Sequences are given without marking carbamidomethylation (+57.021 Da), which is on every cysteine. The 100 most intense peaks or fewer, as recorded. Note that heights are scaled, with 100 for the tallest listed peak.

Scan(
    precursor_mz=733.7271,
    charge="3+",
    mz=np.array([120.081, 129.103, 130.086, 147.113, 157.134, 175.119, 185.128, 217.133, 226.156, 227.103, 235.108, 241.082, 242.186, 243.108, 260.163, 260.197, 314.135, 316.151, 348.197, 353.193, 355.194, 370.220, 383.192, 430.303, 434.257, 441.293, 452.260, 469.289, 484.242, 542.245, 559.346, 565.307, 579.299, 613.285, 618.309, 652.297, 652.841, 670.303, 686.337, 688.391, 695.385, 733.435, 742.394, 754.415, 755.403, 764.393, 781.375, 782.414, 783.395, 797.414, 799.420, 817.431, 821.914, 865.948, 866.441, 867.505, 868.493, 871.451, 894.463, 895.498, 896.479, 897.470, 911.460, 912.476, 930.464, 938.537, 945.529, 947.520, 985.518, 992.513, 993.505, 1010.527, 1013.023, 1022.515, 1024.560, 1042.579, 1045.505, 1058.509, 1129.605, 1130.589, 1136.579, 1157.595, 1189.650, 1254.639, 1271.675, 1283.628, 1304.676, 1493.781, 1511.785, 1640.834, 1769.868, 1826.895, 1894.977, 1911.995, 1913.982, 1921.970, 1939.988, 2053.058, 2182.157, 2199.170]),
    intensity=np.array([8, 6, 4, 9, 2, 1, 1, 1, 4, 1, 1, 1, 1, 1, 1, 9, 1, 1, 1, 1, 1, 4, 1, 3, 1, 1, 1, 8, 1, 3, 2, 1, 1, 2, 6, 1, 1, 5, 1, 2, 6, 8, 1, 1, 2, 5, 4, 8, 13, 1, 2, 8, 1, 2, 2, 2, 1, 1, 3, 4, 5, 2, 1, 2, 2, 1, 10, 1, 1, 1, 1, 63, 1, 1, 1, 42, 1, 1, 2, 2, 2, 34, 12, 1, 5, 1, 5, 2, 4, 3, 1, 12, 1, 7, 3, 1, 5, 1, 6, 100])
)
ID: VNRVPESIDFPKEEEGILK
Probability correct: 99%
Modified residues: none
Elemental formula: C98H159N25O32
Precursor mass error: +0.5 ppm
Intensity explained: 82%
Bonds covered: 15 of 18
Protein match: Isoleucine--tRNA ligase, cytoplasmic (LOC113503469, A0A7E5WKN8)
Protein positions: 5-23
Neutral mass: 2198.159 Da
Order not shown by the fragments: V1-R3, P5-E6
Identified fragments: imm. F (120.081), y1-H2O (129.103), y1-NH3 (130.086), y1 (147.113), internal-PK (226.156), internal-PE (227.103), y2-H2O (242.186), y2 (260.197), internal-PES (314.135), internal-SID (316.151), b6++ (348.197), b3-NH3 (353.193), b3 (370.220), y4 (430.303), a4 (441.293), b4-NH3 (452.260), b4 (469.289), internal-PKEE (484.242), internal-PESID (542.245), y5 (559.346), b10++ (579.299), internal-PKEEE (613.285), y11++ (652.841), internal-PKEEEG (670.303), y6 (688.391), b6 (695.385), b7 (782.414), y7-H2O (799.420), y7 (817.431), y15++ (865.948), a8 (867.505), b8 (895.498), y8 (945.529), b9-H2O (992.513), b9-NH3 (993.505), b9 (1010.527), y9-H2O (1024.560), y9 (1042.579), a10 (1129.605), b10 (1157.595), y10 (1189.650), b11 (1254.639), y11 (1304.676), b13-H2O (1493.781), b13 (1511.785), b14 (1640.834), b15 (1769.868), b16 (1826.895), a17 (1911.995), b17-H2O (1921.970), b17 (1939.988), b18 (2053.058), precursor (2199.170)

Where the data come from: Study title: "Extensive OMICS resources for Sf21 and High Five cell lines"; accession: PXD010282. The study covers Spodoptera frugiperda and Trichoplusia ni. Experimental condition: strain: High Five; material: cells; extract: tryptic peptides, high pH reversed-phase prefractionated; method: MaxQuant Andromeda peak list, HCD FTMS. Enzyme used for proteolysis: trypsin. Fragment peaks have been charge-reduced to 1+ wherever their charge could be determined.